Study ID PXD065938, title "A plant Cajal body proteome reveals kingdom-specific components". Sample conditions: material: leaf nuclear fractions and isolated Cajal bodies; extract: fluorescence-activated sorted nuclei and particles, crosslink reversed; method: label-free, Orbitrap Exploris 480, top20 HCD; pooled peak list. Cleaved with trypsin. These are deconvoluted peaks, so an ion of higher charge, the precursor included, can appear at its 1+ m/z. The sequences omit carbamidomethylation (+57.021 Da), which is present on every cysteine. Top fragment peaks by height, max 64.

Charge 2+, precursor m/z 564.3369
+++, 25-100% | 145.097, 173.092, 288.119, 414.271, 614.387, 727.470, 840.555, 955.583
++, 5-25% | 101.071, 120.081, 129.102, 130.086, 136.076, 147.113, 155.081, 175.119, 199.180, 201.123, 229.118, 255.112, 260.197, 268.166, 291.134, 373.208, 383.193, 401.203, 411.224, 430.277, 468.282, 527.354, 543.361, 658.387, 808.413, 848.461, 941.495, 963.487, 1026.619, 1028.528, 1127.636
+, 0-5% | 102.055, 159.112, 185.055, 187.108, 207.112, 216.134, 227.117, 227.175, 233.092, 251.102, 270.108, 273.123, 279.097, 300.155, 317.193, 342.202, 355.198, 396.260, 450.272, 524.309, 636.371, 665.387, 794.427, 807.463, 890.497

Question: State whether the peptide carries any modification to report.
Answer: The answer is no.

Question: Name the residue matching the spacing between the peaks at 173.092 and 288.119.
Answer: Between the peaks lies a gap of 115.027, matching aspartate (D), for which the residue mass is 115.027.

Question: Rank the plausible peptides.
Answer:
  TADLISLPGIK 0.99

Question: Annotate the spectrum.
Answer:
b3: 288.119
y4: 414.271
a2: 145.097
y6: 614.387
y9: 955.583
y7: 727.470
b2: 173.092
y8: 840.555
b4: 401.203
y1: 147.113
a4: 373.208
int IS: 201.123
y5: 527.354
y1-H2O: 129.102
int DL: 229.118
int LPG: 268.166
y10: 1026.619
y2: 260.197
b2-H2O: 155.081
y1-NH3: 130.086
b4-H2O: 383.193
int LI-CO: 199.180
b3-H2O: 270.108
int ADL: 300.155
int LI: 227.175
int SLPG: 355.198
int DLI: 342.202
y4-H2O: 396.260

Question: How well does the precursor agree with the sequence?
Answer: The expected m/z is 564.3372, making the error -0.5 ppm.